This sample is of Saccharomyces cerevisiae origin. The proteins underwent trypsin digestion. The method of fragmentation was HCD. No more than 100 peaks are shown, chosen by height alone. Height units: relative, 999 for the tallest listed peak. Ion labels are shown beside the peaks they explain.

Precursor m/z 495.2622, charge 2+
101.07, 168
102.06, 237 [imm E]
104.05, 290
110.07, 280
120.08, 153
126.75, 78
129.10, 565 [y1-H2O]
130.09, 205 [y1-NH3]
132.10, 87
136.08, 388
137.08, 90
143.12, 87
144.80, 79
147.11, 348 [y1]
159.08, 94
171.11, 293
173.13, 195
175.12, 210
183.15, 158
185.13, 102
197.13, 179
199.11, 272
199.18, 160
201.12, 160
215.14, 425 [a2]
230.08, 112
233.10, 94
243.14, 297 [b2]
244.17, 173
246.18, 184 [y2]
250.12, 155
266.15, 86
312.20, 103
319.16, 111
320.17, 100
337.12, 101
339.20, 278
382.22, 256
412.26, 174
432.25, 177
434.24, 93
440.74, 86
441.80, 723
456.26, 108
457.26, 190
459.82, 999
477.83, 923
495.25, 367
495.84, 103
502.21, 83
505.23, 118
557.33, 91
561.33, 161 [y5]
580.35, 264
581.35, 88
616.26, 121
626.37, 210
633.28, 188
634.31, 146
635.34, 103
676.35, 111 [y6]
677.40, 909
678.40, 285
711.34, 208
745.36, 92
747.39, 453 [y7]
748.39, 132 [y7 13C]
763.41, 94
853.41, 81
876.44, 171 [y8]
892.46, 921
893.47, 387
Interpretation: IEADLSDVK (prob. 0.99)
Calculated monoisotopic mass: 988.5077 Da; Mass error: +2.2 ppm; Share of listed intensity explained: 20%; Bond coverage: 6 of 8; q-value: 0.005; Protein: Putative ATP-dependent helicase IRC3 (IRC3, Q06683); Protein's organism: Saccharomyces cerevisiae